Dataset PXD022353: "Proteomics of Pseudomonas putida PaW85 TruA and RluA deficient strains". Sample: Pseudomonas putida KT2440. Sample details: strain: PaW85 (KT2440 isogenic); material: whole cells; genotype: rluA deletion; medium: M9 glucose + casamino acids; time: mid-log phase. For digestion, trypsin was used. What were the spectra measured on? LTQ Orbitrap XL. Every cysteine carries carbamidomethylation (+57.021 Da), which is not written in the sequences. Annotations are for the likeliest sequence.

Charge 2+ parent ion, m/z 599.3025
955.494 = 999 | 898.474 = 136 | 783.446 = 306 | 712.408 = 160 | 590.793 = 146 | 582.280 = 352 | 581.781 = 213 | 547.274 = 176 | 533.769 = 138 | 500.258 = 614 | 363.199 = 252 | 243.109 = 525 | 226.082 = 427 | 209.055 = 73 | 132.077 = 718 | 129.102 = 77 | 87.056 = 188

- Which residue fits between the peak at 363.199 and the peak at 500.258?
  That is a gap of 137.059, so it matches histidine (H) (residue mass 137.059).

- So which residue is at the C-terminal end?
  The residue is arginine (R).

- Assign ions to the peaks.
  363.199 -> y3, 500.258 -> y4, 712.408 -> y6, 783.446 -> y7, 898.474 -> y8, 955.494 -> y9, 243.109 -> b2, 533.769 -> y10-NH3++, 226.082 -> b2-NH3, 87.056 -> a1, 590.793 -> p-NH3++

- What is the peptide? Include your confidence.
  NQGDALVHSTR
Match probability: 99%

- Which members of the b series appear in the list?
  b2.

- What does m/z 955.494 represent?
  Ion y9 is the peak at m/z 955.494: the last 9 residues (GDALVHSTR), charge 1+.

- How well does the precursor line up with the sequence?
  theoretical_mz=599.3022; error=+0.5 ppm.